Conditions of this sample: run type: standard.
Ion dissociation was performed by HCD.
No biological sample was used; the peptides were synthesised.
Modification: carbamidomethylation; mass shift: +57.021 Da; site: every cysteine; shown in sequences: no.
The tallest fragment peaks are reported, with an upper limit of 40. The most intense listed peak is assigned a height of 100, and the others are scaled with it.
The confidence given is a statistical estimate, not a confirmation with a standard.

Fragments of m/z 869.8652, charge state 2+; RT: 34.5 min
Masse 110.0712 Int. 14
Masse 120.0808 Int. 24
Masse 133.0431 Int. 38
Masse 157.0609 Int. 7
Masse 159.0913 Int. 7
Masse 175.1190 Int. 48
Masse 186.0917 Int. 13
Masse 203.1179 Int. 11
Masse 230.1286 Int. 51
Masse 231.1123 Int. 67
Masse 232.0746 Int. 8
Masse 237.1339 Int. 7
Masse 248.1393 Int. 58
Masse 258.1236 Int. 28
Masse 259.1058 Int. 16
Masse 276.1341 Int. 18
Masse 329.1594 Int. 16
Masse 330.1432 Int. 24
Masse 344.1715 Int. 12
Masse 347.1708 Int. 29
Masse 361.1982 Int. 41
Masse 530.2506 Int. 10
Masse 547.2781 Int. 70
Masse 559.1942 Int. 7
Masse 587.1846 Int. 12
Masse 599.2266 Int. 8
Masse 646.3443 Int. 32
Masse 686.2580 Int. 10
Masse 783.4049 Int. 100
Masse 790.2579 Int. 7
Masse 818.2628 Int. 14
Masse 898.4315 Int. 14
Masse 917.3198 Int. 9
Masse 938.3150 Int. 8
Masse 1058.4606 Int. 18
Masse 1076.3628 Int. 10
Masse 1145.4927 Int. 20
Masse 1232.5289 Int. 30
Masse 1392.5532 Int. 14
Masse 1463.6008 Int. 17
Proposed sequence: QFACSSCDHVWWR
Estimated probability: 99%
Calculated monoisotopic mass: 1737.7140 Da
Cleavages seen: 11 of 12
Ion assignments:
110.0712: imm(H)
120.0808: imm(F)
133.0431: imm(C(cam))
159.0913: imm(W)
175.1190: y1
232.0746: AC internal
237.1339: HV internal
248.1393: a2
258.1236: b2-H2O
259.1058: b2-NH3
276.1341: b2
329.1594: b3-H2O
330.1432: b3-NH3
344.1715: y2-NH3
347.1708: b3
361.1982: y2
530.2506: y3-NH3
547.2781: y3
646.3443: y4
783.4049: y5
898.4315: y6
938.3150: b8-H2O
1058.4606: y7
1076.3628: b9-NH3
1145.4927: y8
1232.5289: y9
1392.5532: y10
1463.6008: y11